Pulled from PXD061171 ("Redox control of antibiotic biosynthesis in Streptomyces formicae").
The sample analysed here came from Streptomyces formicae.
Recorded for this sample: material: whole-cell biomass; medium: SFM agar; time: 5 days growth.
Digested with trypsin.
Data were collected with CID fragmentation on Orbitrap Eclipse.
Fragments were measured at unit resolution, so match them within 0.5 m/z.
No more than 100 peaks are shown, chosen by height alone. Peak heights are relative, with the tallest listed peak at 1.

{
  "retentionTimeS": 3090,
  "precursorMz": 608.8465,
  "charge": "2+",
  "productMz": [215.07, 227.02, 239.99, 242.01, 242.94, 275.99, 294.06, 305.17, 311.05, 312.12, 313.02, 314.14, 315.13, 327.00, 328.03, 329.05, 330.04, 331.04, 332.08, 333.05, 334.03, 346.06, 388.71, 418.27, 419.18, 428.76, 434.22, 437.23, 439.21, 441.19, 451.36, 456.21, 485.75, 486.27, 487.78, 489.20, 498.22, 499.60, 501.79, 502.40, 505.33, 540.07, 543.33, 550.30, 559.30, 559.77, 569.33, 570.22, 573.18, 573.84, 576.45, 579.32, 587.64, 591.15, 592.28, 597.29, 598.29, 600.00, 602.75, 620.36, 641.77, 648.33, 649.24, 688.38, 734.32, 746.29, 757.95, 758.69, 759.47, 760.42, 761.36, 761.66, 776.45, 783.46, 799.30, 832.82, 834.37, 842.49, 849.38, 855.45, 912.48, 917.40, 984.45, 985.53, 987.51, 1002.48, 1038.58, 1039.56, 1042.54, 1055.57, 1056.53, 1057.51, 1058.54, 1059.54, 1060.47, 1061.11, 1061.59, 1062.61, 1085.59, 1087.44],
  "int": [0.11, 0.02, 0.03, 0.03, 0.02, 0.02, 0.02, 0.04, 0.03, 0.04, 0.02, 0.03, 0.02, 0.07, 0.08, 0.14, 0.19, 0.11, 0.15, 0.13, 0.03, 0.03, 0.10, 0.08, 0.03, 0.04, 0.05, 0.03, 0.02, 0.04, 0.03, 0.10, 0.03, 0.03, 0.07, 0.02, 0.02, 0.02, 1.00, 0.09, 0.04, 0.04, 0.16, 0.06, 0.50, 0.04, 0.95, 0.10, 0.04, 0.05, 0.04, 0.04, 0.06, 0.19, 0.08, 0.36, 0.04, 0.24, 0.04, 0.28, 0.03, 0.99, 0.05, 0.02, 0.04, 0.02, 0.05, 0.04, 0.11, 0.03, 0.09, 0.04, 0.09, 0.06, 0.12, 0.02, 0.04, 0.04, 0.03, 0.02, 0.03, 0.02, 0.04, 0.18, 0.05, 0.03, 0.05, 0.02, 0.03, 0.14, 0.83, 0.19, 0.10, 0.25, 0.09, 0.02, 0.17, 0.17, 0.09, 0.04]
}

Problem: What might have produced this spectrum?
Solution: (tmtpro)-EVDLPPSR
Estimated confidence: probable
Other possibilities: nothing close

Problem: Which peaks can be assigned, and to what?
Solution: 648.33 (b3) | 569.33 (y5) | 620.36 (a3) | 600.00 (parent-H2O^2+) | 570.22 (y5 isotope) | 456.21 (y4) | 761.36 (b4) | 783.46 (y7) | 649.24 (b3 isotope) | 434.22 (b1) | 505.33 (a2) | 1042.54 (b7) | 439.21 (y4-NH3)

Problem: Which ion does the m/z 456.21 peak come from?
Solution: The signal at m/z 456.21 is annotated y4: the last 4 residues (PPSR), charge 1+.

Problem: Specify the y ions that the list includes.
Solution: y4, y5 and y7.